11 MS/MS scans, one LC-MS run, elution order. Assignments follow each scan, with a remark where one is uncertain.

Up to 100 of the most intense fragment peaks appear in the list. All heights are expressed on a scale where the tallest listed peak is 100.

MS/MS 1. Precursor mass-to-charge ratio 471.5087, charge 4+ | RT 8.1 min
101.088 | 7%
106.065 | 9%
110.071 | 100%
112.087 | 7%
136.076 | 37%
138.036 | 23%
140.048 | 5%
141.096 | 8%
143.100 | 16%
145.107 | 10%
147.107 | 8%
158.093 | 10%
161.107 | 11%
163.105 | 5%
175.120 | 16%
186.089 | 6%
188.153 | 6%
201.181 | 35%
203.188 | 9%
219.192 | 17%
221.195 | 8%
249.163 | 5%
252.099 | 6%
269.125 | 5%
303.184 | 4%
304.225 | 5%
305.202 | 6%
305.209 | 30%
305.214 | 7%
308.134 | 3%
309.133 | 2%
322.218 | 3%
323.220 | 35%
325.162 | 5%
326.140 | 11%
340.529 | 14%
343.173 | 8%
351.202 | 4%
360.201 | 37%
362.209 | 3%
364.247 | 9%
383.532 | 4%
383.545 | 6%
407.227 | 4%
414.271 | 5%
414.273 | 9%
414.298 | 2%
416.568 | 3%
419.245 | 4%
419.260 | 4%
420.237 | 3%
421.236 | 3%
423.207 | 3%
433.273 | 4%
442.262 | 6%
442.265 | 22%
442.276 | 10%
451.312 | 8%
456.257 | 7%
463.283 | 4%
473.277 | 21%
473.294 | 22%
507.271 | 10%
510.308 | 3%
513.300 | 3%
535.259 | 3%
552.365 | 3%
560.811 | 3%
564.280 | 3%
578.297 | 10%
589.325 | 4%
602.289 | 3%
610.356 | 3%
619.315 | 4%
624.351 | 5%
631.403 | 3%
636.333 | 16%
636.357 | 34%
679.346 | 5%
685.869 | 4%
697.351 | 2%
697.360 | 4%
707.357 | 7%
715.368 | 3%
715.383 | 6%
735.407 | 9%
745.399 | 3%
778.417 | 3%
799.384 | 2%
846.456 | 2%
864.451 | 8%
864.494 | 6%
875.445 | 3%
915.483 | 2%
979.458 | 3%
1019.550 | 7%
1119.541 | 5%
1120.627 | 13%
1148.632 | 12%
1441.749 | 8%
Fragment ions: no ion series assigned
Plausible peptides: none found

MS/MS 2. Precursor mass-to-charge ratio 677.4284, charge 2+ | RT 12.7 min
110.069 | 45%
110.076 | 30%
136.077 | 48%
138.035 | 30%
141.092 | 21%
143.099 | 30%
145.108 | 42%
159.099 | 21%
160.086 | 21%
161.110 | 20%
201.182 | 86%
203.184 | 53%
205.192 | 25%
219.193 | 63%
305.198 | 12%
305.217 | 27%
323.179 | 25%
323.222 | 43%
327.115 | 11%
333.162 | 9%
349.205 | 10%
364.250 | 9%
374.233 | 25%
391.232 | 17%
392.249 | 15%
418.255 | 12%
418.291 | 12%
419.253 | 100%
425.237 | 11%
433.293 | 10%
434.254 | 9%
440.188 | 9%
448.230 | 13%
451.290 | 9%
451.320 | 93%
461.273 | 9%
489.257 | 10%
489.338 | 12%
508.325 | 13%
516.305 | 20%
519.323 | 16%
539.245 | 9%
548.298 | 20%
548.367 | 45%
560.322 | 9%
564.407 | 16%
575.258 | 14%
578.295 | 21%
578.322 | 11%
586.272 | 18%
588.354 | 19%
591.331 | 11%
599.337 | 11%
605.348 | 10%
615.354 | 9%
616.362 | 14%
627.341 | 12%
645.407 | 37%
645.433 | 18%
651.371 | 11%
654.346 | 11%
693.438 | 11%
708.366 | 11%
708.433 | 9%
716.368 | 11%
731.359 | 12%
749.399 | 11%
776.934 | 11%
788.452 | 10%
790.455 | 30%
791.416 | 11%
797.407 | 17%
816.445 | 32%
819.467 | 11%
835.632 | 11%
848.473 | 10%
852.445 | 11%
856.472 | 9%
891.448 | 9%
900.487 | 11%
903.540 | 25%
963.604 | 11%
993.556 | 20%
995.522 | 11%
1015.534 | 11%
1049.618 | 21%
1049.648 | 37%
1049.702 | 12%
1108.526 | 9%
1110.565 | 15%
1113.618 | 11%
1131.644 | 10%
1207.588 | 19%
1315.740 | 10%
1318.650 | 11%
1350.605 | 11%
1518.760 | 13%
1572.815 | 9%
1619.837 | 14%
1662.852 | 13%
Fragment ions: no ion series assigned
Plausible peptides: no reliable match

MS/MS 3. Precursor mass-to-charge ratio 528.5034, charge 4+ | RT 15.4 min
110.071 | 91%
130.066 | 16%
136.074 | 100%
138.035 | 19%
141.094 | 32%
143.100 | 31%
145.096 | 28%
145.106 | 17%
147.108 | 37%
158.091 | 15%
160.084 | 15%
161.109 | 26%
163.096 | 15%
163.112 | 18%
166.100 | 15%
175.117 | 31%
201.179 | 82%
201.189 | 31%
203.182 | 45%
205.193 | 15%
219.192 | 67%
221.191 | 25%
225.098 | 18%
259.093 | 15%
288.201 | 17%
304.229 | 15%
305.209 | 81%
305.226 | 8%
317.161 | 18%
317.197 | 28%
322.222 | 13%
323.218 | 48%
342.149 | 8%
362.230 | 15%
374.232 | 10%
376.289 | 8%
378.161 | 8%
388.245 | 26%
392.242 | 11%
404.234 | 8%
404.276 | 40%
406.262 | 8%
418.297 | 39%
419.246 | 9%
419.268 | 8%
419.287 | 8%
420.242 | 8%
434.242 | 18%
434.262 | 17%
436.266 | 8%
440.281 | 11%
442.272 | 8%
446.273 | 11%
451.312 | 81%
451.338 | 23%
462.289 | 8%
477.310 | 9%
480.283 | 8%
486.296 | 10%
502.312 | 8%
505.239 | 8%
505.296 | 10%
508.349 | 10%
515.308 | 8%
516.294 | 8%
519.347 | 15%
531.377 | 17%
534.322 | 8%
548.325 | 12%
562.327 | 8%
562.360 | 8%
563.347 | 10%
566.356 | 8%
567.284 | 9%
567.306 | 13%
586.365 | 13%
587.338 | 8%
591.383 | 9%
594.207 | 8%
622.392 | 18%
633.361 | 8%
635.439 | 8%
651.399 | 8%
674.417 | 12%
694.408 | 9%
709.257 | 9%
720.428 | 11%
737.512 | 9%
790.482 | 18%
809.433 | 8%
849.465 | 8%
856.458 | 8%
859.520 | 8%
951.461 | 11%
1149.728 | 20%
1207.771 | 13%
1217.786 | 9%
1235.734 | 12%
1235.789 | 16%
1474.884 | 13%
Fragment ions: no ion series assigned
Plausible peptides: no confident match

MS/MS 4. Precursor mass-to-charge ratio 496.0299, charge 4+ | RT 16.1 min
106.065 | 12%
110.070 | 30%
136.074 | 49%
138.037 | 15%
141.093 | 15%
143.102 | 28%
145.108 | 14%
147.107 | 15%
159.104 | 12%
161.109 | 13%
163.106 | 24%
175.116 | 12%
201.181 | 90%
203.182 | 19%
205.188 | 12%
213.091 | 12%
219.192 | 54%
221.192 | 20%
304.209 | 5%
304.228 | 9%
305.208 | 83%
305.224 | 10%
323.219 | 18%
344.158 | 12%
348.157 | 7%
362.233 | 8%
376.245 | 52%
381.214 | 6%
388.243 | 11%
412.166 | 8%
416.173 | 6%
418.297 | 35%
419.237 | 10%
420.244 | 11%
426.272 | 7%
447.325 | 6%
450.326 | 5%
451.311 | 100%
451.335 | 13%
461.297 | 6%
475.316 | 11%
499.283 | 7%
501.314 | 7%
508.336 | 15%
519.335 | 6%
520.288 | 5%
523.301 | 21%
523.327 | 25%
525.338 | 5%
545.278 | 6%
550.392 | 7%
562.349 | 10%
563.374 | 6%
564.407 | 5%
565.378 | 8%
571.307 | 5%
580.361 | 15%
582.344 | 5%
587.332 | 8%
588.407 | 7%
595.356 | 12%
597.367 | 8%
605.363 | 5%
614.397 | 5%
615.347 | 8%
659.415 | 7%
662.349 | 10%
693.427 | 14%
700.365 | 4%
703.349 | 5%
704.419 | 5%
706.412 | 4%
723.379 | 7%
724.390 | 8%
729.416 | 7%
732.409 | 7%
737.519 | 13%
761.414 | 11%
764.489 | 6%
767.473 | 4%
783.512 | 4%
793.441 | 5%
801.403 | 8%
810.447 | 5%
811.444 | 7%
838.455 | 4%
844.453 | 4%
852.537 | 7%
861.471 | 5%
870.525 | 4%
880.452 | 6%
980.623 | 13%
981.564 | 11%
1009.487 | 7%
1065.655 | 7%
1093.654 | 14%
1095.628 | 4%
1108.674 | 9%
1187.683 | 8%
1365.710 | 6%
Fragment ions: no ion series assigned
Plausible peptides: no peptide assigned

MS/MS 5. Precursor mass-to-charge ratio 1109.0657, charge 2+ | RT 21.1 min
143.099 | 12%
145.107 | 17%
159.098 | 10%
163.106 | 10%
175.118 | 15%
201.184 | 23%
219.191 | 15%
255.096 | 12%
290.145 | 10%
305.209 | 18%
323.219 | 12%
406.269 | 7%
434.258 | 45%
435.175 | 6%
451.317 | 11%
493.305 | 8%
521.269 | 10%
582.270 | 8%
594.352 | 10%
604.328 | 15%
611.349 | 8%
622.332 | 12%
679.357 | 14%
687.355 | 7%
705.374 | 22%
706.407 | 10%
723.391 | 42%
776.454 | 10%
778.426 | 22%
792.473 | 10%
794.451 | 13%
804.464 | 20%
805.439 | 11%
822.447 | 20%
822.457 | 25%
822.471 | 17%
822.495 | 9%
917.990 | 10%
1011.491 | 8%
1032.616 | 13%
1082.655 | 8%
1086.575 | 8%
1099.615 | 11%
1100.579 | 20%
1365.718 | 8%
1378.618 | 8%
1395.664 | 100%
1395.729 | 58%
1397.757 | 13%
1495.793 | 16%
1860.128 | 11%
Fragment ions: 175.118 is y1+ +R; 290.145 is y2+ +D; 1011.491 is y9+; 1395.664 is y13+; 434.258 is b1+ +[iTRAQ8plex]-E; 622.332 is b3+ +ST; 723.391 is b4+ +T; 822.447 is b5+ +V; 604.328 is b3-H2O+; 705.374 is b4-H2O+; 794.451 is a5+; 305.209 is tag ion
Plausible peptides:
1. [iTRAQ8plex]-ESTTVPLSSVTASAYEDR	0.85
Formula: C87[13C]7H153N24[15N]O36
Theoretical neutral mass: 2216.1115 Da
Cleavages seen: 7 of 17

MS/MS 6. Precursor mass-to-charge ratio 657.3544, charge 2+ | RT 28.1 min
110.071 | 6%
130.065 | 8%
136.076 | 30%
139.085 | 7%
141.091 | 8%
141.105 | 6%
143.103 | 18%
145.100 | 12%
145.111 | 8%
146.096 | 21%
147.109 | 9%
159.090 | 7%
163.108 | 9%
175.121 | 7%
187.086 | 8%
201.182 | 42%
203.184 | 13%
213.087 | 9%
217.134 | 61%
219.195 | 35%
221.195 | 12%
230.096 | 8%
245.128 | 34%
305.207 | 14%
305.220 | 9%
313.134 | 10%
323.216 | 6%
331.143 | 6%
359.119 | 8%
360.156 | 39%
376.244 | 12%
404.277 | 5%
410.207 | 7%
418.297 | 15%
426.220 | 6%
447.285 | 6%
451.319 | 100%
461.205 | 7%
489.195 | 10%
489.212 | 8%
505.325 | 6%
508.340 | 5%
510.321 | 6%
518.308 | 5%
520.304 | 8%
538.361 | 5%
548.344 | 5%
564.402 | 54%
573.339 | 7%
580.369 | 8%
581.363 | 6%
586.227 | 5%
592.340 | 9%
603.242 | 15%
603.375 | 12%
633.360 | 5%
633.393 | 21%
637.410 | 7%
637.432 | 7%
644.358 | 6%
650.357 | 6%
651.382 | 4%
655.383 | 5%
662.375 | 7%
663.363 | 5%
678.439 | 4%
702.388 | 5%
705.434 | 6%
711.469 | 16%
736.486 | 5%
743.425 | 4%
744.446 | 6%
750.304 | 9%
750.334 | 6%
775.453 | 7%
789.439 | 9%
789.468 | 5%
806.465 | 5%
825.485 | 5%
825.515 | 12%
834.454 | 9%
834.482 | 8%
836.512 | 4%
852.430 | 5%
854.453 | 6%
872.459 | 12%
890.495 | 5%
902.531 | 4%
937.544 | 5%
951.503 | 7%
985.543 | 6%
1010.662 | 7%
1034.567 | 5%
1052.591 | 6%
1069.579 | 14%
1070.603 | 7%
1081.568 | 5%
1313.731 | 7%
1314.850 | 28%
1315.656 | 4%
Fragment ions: 451.319 is y1+ +K[iTRAQ8plex]; 564.402 is y2+ +L; 711.469 is y3+ +F; 825.515 is y4+ +N; 489.195 is b4+; 603.242 is b5+ +N; 750.304 is b6+ +F; 586.227 is b5-NH3+; 461.205 is a4+
Plausible peptides:
1. [Acetyl]-MDSLNFLK[iTRAQ8plex]	0.40

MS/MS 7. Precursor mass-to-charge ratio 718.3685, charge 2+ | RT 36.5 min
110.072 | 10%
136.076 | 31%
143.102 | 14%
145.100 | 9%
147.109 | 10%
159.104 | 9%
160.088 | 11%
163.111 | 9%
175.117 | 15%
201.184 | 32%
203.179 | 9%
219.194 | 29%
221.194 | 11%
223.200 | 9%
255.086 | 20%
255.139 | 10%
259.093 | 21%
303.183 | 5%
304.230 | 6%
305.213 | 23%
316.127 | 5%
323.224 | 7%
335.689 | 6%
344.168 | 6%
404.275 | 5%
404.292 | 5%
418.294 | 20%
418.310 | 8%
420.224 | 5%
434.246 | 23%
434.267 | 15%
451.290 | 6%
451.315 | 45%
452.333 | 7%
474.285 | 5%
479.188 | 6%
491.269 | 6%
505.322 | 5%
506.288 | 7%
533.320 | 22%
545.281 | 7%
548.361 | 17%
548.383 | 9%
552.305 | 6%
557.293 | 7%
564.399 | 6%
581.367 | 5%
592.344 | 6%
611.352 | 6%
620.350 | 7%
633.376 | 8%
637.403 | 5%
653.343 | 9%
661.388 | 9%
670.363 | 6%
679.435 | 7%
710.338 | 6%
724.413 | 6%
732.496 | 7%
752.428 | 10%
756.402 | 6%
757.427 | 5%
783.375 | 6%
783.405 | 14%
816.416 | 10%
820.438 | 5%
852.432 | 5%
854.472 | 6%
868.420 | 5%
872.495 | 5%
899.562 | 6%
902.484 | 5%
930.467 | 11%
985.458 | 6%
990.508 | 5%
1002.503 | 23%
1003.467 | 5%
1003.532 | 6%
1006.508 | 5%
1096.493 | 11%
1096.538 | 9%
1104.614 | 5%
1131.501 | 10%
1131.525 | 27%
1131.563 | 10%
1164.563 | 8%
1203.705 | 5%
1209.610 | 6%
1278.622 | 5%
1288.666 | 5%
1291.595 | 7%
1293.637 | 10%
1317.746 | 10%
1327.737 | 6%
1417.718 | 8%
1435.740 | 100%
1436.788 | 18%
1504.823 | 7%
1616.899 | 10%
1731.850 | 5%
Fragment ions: 175.117 is y1+ +R; 653.343 is y5+; 816.416 is y6+ +Y; 1002.503 is y7+ +W; 783.405 is b3+ +[iTRAQ8plex]-EWY; 930.467 is b4+ +F; 1164.563 is b6+ +FS; 985.458 is y7-NH3+; 592.344 is a2+; 1435.740 is p+; 136.076 is imm Y; 305.213 is tag ion
Plausible peptides:
1. [iTRAQ8plex]-EWYFFSPR	0.85
Formula: C64[13C]7H94N15[15N]O16
Theoretical neutral mass: 1434.7239 Da
Cleavages seen: 6 of 7

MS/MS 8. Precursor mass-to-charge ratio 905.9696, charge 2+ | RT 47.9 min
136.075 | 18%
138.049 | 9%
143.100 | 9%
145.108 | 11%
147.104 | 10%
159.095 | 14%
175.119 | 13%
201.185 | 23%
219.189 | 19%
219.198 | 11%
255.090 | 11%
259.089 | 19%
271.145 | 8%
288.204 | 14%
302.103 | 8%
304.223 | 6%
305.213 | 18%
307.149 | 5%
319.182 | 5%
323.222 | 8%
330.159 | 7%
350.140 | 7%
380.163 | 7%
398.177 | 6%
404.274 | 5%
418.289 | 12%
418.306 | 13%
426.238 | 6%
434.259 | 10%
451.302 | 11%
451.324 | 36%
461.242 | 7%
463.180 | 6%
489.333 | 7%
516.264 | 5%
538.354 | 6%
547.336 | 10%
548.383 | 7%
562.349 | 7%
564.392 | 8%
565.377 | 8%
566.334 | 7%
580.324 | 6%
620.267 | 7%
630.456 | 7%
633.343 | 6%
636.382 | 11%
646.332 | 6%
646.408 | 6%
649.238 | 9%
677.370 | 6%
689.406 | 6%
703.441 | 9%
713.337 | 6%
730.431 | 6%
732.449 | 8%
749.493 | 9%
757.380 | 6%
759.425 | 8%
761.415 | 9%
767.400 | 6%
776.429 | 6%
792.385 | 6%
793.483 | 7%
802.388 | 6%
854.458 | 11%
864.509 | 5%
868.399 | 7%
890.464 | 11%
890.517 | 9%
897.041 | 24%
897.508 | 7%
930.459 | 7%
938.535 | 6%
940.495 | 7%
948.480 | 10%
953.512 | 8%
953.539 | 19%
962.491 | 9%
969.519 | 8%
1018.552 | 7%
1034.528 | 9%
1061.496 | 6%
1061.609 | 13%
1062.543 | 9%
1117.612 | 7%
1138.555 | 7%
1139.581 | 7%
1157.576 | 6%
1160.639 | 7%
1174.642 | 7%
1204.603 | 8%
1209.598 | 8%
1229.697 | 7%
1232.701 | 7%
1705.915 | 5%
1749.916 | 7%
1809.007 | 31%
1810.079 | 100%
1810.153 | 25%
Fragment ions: no ion series assigned
Plausible peptides: no peptide assigned

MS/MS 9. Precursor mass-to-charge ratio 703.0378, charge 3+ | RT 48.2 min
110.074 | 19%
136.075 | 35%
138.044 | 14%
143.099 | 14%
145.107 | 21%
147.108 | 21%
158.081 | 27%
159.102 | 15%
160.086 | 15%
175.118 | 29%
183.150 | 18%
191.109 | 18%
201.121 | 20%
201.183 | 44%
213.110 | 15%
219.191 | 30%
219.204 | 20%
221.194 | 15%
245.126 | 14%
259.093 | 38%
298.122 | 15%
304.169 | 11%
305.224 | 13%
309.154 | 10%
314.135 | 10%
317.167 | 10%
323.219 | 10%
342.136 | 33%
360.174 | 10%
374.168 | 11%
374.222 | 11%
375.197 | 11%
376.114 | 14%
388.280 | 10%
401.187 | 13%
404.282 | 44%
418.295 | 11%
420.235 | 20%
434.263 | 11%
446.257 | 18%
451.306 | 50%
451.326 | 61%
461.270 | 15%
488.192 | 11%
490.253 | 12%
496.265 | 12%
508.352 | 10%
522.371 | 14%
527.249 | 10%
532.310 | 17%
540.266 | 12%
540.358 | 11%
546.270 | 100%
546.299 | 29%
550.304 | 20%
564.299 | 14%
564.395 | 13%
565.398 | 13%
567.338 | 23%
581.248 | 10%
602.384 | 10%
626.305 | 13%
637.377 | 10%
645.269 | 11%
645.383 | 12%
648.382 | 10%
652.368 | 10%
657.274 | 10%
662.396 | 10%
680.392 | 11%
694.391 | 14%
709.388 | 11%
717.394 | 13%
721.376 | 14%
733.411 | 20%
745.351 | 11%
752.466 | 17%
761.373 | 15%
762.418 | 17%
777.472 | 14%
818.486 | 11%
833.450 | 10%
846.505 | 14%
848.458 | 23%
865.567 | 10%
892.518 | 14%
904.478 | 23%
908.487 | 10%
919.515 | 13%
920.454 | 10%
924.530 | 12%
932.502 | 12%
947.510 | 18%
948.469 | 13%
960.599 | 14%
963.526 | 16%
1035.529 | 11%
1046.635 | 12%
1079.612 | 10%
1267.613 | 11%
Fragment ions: no ion series assigned
Plausible peptides: no peptide assigned

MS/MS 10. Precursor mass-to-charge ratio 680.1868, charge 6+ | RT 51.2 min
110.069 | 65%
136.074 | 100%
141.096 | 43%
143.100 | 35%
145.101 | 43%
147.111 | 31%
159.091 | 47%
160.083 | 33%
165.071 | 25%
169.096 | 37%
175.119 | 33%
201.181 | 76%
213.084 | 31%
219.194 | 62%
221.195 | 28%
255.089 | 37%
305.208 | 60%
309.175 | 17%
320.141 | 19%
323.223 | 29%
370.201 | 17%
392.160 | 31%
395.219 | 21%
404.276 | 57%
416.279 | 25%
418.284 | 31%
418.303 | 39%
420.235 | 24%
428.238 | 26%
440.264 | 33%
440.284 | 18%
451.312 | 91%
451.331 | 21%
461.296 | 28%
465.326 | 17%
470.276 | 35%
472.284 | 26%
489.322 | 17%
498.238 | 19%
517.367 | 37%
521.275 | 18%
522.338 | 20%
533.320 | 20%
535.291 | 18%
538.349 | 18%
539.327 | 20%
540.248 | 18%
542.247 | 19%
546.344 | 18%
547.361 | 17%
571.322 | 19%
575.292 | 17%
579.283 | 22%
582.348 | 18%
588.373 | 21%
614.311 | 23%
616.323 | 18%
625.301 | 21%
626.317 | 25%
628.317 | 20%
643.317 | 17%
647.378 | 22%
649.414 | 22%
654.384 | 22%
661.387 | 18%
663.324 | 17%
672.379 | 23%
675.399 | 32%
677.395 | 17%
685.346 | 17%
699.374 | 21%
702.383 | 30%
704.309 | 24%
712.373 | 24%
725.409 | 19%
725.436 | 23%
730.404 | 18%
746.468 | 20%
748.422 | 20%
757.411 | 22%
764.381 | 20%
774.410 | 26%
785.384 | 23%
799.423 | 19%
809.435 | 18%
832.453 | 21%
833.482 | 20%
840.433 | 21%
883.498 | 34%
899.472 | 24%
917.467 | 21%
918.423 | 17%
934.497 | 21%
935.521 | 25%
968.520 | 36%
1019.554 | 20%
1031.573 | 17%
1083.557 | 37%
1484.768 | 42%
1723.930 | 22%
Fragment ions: no ion series assigned
Plausible peptides: unassigned

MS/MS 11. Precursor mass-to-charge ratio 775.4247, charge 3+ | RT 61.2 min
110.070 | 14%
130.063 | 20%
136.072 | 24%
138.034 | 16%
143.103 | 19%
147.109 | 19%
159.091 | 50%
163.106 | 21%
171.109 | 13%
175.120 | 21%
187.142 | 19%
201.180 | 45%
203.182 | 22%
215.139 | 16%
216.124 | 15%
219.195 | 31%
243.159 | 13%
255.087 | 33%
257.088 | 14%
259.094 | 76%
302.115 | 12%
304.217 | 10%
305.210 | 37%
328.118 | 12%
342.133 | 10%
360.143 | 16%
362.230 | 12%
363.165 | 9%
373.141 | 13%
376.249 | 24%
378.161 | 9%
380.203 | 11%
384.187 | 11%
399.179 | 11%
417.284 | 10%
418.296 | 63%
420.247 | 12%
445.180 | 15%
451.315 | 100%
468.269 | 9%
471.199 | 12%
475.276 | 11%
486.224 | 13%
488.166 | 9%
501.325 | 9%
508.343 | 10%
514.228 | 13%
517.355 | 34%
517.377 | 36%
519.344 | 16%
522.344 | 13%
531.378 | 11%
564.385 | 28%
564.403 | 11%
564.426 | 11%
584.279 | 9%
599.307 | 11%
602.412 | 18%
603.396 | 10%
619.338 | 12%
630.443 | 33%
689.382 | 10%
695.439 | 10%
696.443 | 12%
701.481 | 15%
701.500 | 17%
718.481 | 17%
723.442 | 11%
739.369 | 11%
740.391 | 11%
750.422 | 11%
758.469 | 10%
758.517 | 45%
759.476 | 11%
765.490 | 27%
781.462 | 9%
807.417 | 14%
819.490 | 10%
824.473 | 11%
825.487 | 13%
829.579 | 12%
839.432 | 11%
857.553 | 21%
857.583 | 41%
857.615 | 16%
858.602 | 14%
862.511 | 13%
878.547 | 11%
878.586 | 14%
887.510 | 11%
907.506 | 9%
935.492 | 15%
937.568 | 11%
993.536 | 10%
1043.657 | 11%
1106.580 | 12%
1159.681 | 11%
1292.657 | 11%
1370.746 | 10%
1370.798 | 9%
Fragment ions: 451.315 is y1+ +K[iTRAQ8plex]; 564.403 is y2+ +I; 695.439 is y3+ +M; 420.247 is y5++ +SG; 418.296 is b1+ +[iTRAQ8plex]-I; 531.378 is b2+ +I; 630.443 is b3+ +V; 758.517 is b4+ +Q; 1292.657 is y9-NH3+; 1370.746 is b9-H2O+; 305.210 is tag ion
Plausible peptides:
1. [iTRAQ8plex]-IIVQC[Carbamidomethyl]PNQMPSGMIK[iTRAQ8plex]	0.75

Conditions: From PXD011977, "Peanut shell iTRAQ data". Sample source (organism): Arachis hypogaea. Experimental condition: run type: fraction series; material: shell; extract: high-pH reversed-phase peptide fraction; itraq channels: mixed treatment conditions. The digestion used trypsin. Measured on TripleTOF 5600.